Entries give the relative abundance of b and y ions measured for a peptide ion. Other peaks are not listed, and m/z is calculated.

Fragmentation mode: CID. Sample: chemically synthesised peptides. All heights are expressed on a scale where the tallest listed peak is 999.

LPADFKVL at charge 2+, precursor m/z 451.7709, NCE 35
211.144 70 b_2
231.170 30 y_2
282.181 20 b_3
386.224 110 b_7++
395.229 999 y_7++
397.208 60 b_4
506.334 60 y_4
621.361 40 y_5
672.372 70 b_6
692.398 210 y_6
771.440 60 b_7
789.451 80 y_7

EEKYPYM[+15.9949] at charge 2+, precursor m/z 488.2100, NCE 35
166.053 571 y_1
329.117 143 y_2
423.689 357 y_6++
426.169 999 y_3
589.233 71 y_4
717.328 214 y_5

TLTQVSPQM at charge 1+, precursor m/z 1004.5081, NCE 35
375.170 879 y_3
444.245 50 b_4
462.202 999 y_4
543.314 220 b_5
561.270 150 y_5
630.346 929 b_6
689.329 130 y_6
727.398 70 b_7
790.376 400 y_7
855.457 390 b_8
903.460 10 y_8

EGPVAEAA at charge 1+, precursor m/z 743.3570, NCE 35
290.135 10 y_3
361.172 40 y_4
383.193 50 b_4
454.230 250 b_5
557.293 150 y_6
583.272 599 b_6
614.314 30 y_7
654.309 999 b_7

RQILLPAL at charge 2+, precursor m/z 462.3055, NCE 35
300.192 789 y_3
361.240 90 b_6++
396.758 180 b_7++
398.251 20 b_3
413.276 80 y_4
511.335 80 b_4
624.419 999 b_5
792.509 120 b_7

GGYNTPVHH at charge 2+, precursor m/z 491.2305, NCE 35
156.077 310 y_1
278.114 589 b_3
293.136 380 y_2
295.656 20 y_5++
352.677 200 y_6++
392.204 450 y_3
413.696 350 b_8++
434.209 679 y_7++
462.720 70 y_8++
590.305 999 y_5
689.325 80 b_7
704.347 729 y_6
826.384 360 b_8
867.411 10 y_7

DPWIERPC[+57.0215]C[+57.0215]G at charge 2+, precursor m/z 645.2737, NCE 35
213.087 30 b_2
236.070 30 y_2
396.101 20 y_3
399.166 430 b_3
493.153 390 y_4
512.250 280 b_4
527.742 20 b_8++
539.234 340 y_8++
587.760 170 y_9++
607.758 220 b_9++
649.254 20 y_5
778.297 999 y_6
797.394 360 b_6
891.381 390 y_7
894.447 20 b_7
1054.477 60 b_8
1077.460 110 y_8

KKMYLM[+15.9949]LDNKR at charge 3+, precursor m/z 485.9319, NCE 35
175.119 50 y_1
209.132 50 y_3++
257.197 10 b_2
266.646 30 y_4++
303.214 20 y_2
323.188 30 y_5++
388.238 10 b_3
396.705 50 y_6++
406.214 30 b_6++
417.257 70 y_3
453.247 70 y_7++
462.756 30 b_7++
520.269 20 b_8++
532.284 110 y_4
534.779 60 y_8++
551.301 30 b_4
577.291 20 b_9++
600.299 330 y_9++
641.338 80 b_10++
645.368 120 y_5
664.385 999 b_5
792.403 10 y_6

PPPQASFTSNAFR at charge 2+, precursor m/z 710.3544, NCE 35
491.261 10 b_5
594.299 20 y_5
613.302 380 y_11++
661.828 999 y_12++
695.347 40 y_6
842.416 30 y_7
929.448 70 y_8
1000.485 120 y_9
1128.543 20 y_10
1225.596 170 y_11

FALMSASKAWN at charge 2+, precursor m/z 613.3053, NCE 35
219.113 150 b_2
303.156 20 y_5++
319.140 170 y_2
332.197 360 b_3
390.177 50 y_3
418.720 30 b_8++
447.711 10 y_8++
454.239 30 b_9++
463.237 230 b_4
504.253 260 y_9++
518.272 190 y_4
539.771 40 y_10++
547.279 699 b_10++
550.269 140 b_5
605.304 270 y_5
621.307 80 b_6
676.341 380 y_6
708.339 80 b_7
763.373 959 y_7
836.433 150 b_8
894.414 500 y_8
907.471 579 b_9
1007.498 190 y_9
1078.535 20 y_10
1093.550 999 b_10

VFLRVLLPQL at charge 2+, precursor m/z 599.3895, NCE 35
247.144 20 b_2
260.160 10 y_2
357.213 689 y_3
360.228 20 b_3
470.297 340 y_4
476.321 20 y_8++
516.329 160 b_4
533.842 160 b_9++
549.855 40 y_9++
583.381 30 y_5
682.450 20 y_6
728.482 340 b_6
838.551 20 y_7
841.566 999 b_7
951.635 30 y_8

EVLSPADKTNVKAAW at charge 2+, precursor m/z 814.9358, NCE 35
229.118 10 b_2
276.134 40 y_2
342.202 500 b_3
347.171 50 y_3
395.216 50 y_7++
429.234 549 b_4
459.264 20 y_8++
471.251 20 b_9++
475.266 290 y_4
516.777 50 y_9++
526.287 30 b_5
528.272 60 b_10++
552.296 50 y_10++
574.335 80 y_5
577.806 50 b_11++
597.324 30 b_6
600.822 589 y_11++
641.854 40 b_12++
644.338 410 y_12++
677.372 999 b_13++
688.378 80 y_6
700.880 200 y_13++
712.351 90 b_7
712.891 749 b_14++
750.414 759 y_14++
789.425 100 y_7
840.446 30 b_8
917.520 260 y_8
941.494 210 b_9
1032.547 90 y_9
1055.537 180 b_10
1103.584 60 y_10
1154.605 559 b_11
1200.637 869 y_11
1282.700 180 b_12
1287.669 310 y_12
1353.737 20 b_13
1400.753 20 y_13

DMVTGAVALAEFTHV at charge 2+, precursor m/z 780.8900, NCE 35
247.075 59 b_2
255.145 206 y_2
346.143 103 b_3
356.193 88 y_3
444.235 44 y_8++
447.191 103 b_4
503.261 617 y_4
504.212 191 b_5
557.798 29 y_11++
575.249 323 b_6
608.322 59 y_12++
632.304 999 y_5
657.856 176 y_13++
674.318 661 b_7
703.341 999 y_6
722.350 867 b_14++
723.376 338 y_14++
745.355 602 b_8
816.425 632 y_7
858.439 852 b_9
887.462 867 y_8
929.476 925 b_10
986.531 411 y_9
1057.568 118 y_10
1058.519 705 b_11
1114.589 250 y_11
1205.587 132 b_12
1215.637 411 y_12
1306.635 382 b_13
1314.705 29 y_13